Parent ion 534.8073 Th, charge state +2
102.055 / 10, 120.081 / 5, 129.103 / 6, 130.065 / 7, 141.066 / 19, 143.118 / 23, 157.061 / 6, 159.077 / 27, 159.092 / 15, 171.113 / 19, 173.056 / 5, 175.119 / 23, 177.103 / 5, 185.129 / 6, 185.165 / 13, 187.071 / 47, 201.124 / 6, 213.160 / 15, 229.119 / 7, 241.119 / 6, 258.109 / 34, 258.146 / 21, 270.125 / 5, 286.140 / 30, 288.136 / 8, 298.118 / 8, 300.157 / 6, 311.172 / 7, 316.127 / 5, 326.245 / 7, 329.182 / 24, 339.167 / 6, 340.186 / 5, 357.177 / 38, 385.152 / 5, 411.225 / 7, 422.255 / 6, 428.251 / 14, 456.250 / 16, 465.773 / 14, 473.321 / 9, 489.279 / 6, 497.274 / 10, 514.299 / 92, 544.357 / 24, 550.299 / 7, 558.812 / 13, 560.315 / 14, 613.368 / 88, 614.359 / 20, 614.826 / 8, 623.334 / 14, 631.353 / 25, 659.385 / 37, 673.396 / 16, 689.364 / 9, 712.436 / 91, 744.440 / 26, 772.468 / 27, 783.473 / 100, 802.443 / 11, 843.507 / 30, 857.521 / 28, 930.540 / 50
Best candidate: N[Deamidated]GLAVVPIER (secure)
Elemental formula: C47H81N13O15
Precursor mass error: +2.4 ppm
From protein: C4-type zinc ribbon domain-containing protein (Celly_0593, F0RAN5)
Organism: Cellulophaga lytica
Measured neutral mass: 1067.600 Da
Residues whose order the peaks leave open: N1-G2, P7-E9
Peaks accounted for: 783.473 [y7+] | 514.299 [y4+] | 712.436 [y6+] | 613.368 [y5+] | 357.177 [b4+] | 286.140 [b3+] | 329.182 [a4+] | 175.119 [y1+] | 143.118 [int(GL-CO)] | 258.146 [a3+] | 171.113 [int(GL)] | 456.250 [b5+] | 428.251 [a5+] | 497.274 [y4-NH3+] | 102.055 [imm(E)] | 339.167 [b4-H2O+] | 185.129 [int(LA)] | 173.056 [b2+] | 340.186 [int(PIE)]

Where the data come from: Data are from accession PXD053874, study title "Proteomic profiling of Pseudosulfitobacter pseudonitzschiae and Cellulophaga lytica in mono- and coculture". Species in the dataset: Cellulophaga lytica and Pseudosulfitobacter pseudonitzschiae. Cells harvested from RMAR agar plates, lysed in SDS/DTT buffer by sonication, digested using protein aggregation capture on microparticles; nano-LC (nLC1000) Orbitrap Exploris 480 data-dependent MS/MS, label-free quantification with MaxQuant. The sample: material: cells from agar colonies; medium: RMAR agar (1.2% agar). The digestion used trypsin. Fragmentation was carried out by HCD, with Orbitrap Exploris 480 as the instrument.